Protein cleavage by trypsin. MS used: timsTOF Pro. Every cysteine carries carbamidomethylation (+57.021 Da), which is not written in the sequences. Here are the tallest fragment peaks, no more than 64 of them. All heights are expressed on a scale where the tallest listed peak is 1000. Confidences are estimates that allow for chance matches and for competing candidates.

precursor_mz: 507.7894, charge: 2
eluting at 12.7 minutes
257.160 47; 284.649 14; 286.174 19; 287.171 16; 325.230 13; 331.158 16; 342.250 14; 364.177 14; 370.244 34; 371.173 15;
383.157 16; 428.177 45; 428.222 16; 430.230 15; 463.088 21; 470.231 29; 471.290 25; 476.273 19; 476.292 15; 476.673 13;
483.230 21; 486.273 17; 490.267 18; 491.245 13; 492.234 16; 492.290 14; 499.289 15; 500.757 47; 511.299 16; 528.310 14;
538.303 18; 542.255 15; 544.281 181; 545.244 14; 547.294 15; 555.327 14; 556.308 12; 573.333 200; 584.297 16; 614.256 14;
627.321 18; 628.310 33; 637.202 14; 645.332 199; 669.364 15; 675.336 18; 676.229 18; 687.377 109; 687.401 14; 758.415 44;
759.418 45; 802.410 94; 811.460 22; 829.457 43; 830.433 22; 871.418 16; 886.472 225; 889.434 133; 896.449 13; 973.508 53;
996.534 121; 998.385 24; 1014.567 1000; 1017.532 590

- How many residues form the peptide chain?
  Its length is 10 residues.

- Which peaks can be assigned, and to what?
  544.28 y5; 645.33 y6 +T; 758.42 y7 +L; 829.46 y8 +A; 886.47 y9 +G; 257.16 b3 +KGA; 370.24 b4 +L; 471.29 b5 +T; 528.31 b6 +G; 470.23 y4-NH3; 627.32 y6-H2O; 628.31 y6-NH3; 342.25 a4; 1014.57 prec; 286.17 internal ALT

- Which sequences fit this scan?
  #1 KGALTGPSQR, probability 0.99

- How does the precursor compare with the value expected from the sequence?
  The m/z should be 507.7882 in theory, so the error is +2.4 ppm.

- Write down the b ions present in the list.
  b3, b4, b5 and b6.